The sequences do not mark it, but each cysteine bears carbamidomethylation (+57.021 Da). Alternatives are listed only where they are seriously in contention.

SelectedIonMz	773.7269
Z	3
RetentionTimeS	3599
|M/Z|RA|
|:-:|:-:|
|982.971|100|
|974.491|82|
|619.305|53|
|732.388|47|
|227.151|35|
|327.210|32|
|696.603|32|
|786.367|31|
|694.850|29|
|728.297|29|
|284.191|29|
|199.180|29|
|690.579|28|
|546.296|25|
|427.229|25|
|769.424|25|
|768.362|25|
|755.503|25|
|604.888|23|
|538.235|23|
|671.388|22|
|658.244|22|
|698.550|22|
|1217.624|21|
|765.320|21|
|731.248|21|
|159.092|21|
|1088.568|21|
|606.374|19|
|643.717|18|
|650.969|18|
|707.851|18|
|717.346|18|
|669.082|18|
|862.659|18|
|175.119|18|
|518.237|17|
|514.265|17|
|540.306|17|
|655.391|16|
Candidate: LLGAPPGYVGYEQGGQLTDEVR (prob. 90%)
PTMs: none | Calculated monoisotopic mass: 2318.1543 Da | Explained intensity: 37% | Protein match: ClpB, putative (TGME49_275690, S8FDW1) | Location: 804-825 | Species: Toxoplasma gondii | Observed mass: 2318.159 Da
Labelled peaks:
y1 175.119
y5 619.305
y6 732.388
y9 974.491
y18^2 982.971
b8 769.424
b11 1088.568
b12 1217.624
a2 199.180
internal PPGYV 514.265

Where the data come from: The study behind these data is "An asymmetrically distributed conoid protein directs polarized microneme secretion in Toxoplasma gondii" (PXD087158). This one is from Toxoplasma gondii ME49. Sample conditions: extract: streptavidin enrichment of biotinylated proteins, in-gel tryptic digest. The proteins had been digested by trypsin.